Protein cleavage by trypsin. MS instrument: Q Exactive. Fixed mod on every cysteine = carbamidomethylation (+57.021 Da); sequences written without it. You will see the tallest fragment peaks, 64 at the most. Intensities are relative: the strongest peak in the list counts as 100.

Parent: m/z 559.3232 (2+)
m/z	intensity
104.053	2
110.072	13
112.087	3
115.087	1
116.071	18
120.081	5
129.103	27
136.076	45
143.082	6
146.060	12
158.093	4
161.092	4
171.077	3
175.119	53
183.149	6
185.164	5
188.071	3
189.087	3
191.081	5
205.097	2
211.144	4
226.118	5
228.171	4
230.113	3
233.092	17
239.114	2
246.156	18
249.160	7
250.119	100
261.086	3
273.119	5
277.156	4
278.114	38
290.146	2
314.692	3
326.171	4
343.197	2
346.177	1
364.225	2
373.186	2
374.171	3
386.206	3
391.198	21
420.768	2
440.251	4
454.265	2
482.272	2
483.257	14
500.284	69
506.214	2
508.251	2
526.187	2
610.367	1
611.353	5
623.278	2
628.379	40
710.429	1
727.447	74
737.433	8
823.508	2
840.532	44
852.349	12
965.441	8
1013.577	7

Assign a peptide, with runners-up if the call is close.
NYIVKPLDR
Certainty: almost certain

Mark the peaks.
250.119 (a2) | 727.447 (y6) | 500.284 (y4) | 175.119 (y1) | 136.076 (Y immonium) | 840.532 (y7) | 628.379 (y5) | 278.114 (b2) | 391.198 (b3) | 483.257 (y4-NH3) | 249.160 (internal YI-CO) | 183.149 (internal PL-CO) | 611.353 (y5-NH3) | 273.119 (y2-NH3) | 326.171 (internal PLD) | 211.144 (internal PL) | 228.171 (internal VK) | 277.156 (internal YI) | 158.093 (y1-NH3) | 314.692 (y5^2) | 261.086 (b2-NH3) | 386.206 (y3-NH3) | 374.171 (b3-NH3) | 112.087 (R-NH3 immonium) | 373.186 (b3-H2O) | 290.146 (y2) | 482.272 (y4-H2O) | 364.225 (y6^2) | 454.265 (internal KPLD) | 420.768 (y7^2) | 823.508 (y7-NH3) | 610.367 (y5-H2O)

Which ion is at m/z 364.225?
Peak m/z 364.225 -> y6^2: the last 6 residues (VKPLDR), charge 2+.

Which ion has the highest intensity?
m/z 250.119 = a2; the first 2 residues (NY), charge 1+, minus CO.

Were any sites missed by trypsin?
Zero.

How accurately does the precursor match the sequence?
The theoretical value, m/z 559.3218, yields a relative error of +2.4 ppm.